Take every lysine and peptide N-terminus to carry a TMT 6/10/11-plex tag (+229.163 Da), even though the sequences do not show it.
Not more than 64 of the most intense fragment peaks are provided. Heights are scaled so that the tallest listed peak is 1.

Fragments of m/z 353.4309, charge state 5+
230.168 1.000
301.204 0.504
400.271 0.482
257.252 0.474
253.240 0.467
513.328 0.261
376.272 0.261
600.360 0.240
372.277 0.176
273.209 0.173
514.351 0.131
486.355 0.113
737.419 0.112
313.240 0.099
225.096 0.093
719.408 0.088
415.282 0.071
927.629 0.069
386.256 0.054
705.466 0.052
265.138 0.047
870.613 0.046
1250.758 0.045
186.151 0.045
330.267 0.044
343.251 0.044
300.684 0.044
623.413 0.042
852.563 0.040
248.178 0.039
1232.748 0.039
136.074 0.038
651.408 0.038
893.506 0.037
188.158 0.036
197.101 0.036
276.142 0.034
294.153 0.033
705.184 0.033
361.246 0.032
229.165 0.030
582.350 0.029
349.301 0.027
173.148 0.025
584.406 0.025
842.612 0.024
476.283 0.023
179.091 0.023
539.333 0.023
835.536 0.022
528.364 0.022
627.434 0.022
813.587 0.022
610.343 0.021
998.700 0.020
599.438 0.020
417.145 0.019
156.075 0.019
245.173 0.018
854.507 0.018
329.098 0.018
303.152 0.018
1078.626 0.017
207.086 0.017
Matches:
1. AVLKGVHSHK	near certain, 99%
PTMs: only the fixed ones; Elemental formula: C72[13C]12H142N19[15N]3O18; Matched intensity: 66%; Bonds covered: 9 of 9; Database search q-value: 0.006; From protein: Large ribosomal subunit protein uL23 (RPL23A, P62750); Species: Homo sapiens; Stretches of unproven order: none
Peak annotations: 197.101 (int. HS-CO) | 207.086 (int. HS-H2O) | 225.096 (int. HS) | 230.168 (cleaved tag) | 273.209 (a1) | 294.153 (int. GVH) | 300.684 (y3++) | 301.204 (b1) | 372.277 (a2) | 376.272 (y1) | 400.271 (b2) | 415.282 (int. KG) | 513.328 (y2) | 514.351 (int. KGV) | 528.364 (int. LKG) | 582.350 (y3-H2O) | 600.360 (y3) | 627.434 (int. VLKG) | 651.408 (int. KGVH) | 719.408 (y4-H2O) | 737.419 (y4) | 842.612 (a4) | 870.613 (b4) | 893.506 (y6) | 927.629 (b5) | 1232.748 (y7-H2O) | 1250.758 (y7)

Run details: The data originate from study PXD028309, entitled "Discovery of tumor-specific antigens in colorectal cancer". The sample was sourced from Homo sapiens. CHAPS lysis, W6/32 anti-HLA class I immunoprecipitation of MHC I peptides, TMT labeling (TMT6plex cell lines, TMT10plex tissues), C18 desalting; nanoLC C18 106-min gradient, Orbitrap Exploris 480 positive mode DDA top20. The peptides result from digestion with trypsin. Instrument of acquisition: Orbitrap Exploris 480.